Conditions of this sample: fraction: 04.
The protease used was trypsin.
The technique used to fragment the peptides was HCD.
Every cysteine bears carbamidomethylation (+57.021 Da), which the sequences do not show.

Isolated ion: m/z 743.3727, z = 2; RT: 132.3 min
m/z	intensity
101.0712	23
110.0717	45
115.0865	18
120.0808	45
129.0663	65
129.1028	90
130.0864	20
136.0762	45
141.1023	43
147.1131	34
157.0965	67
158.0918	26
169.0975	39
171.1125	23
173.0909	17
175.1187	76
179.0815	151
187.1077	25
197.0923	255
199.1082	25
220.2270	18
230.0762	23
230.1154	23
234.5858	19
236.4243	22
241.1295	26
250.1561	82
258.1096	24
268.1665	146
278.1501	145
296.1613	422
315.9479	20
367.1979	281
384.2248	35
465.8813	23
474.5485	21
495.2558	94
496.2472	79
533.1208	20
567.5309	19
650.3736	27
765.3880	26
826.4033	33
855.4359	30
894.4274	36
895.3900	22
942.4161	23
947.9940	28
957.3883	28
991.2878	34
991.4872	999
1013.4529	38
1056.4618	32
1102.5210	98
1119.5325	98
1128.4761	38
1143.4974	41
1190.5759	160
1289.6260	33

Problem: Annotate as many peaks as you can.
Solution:
y8 991.4872
b3 296.1613
b4 367.1979
b2 197.0923
y10 1190.5759
b2-H2O 179.0815
a3 268.1665
b3-H2O 278.1501
y9 1119.5325
y9-NH3 1102.5210
b5 495.2558
int(GV-CO) 129.1028
y8 2+ 496.2472
y1 175.1187
int(GV) 157.0965
immonium F 120.0808
a2 169.0975
y7 894.4274
y11 1289.6260
y5 650.3736
y1-NH3 158.0918
y6 765.3880
int(VA) 171.1125
immonium Q 101.0712

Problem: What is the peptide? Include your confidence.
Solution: [+42.0106]-PGVAQPEDTVQFR
Confidence: 99%

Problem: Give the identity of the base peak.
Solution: m/z 991.4872 corresponds to y8, i.e. the last 8 residues (PEDTVQFR), charge 1+.

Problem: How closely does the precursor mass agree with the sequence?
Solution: The theoretical value, m/z 743.3703, yields a relative error of +3.3 ppm.